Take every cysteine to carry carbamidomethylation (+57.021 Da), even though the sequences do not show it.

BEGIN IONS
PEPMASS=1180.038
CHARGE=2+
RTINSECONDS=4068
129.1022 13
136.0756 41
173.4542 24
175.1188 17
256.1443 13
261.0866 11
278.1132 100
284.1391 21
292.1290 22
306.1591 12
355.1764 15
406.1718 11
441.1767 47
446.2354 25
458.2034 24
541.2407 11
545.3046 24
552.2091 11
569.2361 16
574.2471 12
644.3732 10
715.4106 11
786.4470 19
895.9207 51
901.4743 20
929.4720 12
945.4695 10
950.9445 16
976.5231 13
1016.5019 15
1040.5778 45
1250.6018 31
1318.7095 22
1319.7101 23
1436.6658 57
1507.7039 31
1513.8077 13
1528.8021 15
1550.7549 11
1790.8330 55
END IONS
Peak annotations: 278.1132: b2, 1436.6658: y14, 1790.8330: y17, 895.9207: y17^2, 441.1767: b3, 136.0756: imm(Y), 1250.6018: y12, 1507.7039: y15, 446.2354: y4, 545.3046: y5, 292.1290: internal-YQ, 284.1391: internal-PW, 901.4743: y9, 786.4470: y8, 175.1188: y1, 950.9445: y18-18^2, 569.2361: b4, 1016.5019: y10, 355.1764: internal-PWA, 256.1443: internal-PW-28, 541.2407: a4, 406.1718: internal-NYQ, 552.2091: b4-17, 261.0866: b2-17, 715.4106: y7, 644.3732: y6
Leading candidate: YNYQPWAGEAYDDAAVVAAER (almost certain, 99%)
Theoretical neutral mass: 2358.0553 Da; From protein: Prepilin-type N-terminal cleavage/methylation domain-containing protein (SMUL_1091, A0AA86E213); Protein's organism: Sulfurospirillum multivorans

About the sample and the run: The study covers Sulfurospirillum multivorans and Sulfurospirillum cavolei NBRC 109482. Recorded for this sample: material: cells; extract: crude extract, short SDS gel cleanup. Protein cleavage by trypsin. Instrument: Orbitrap Fusion; fragmentation: HCD.